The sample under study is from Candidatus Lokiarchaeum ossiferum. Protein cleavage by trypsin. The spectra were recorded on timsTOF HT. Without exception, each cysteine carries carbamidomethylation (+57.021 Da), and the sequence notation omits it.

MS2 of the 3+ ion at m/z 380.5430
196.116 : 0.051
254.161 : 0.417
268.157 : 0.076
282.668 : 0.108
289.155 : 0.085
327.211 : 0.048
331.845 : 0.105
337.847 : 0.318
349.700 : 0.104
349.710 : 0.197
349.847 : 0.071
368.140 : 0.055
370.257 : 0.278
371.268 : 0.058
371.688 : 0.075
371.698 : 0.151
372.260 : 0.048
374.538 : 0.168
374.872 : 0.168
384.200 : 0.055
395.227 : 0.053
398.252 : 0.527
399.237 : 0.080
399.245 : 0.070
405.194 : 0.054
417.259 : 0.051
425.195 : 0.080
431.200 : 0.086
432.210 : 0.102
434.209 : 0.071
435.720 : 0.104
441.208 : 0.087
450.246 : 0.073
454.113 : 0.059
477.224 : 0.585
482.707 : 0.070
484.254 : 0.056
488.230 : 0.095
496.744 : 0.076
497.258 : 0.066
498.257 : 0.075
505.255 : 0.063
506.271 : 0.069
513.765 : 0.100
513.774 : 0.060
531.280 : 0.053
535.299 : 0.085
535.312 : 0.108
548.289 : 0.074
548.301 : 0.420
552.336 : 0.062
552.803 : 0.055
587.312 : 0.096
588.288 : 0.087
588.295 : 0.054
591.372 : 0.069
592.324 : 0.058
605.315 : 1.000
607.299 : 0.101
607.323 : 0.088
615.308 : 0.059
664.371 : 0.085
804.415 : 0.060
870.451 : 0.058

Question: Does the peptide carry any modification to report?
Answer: Nope.

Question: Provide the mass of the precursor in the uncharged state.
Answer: Neutral mass = 3 × (m/z − 1.00728) = 1138.607 Da.

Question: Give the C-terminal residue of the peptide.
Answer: It is lysine (K).

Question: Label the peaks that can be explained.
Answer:
417.259,y3
548.301,y4
605.315,y5
371.688,y6(2+)
870.451,y8
435.720,y8(2+)
513.774,y9(2+)
327.211,b3
398.252,b4
535.312,b5
268.157,b5(2+)
592.324,b6
497.258,b9(2+)
399.245,y3-H2O
531.280,y4-NH3
588.295,y5-NH3
505.255,y9-NH3(2+)
370.257,a4
374.538,parent-H2O(3+)
374.872,parent-NH3(3+)

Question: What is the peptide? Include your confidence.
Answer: IRGAHGMNRK
Confidence in the match: 0.99
Alternatives: none found

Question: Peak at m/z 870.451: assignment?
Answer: m/z 870.451 is due to y8, that is, the last 8 residues (GAHGMNRK), charge 1+.

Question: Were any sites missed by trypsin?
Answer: 2 found, after R2 and R9.

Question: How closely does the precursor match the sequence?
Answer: By calculation the m/z is 380.5453, which means an error of -6.1 ppm.

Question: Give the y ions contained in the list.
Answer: y3, y4, y5, y6, y8 and y9.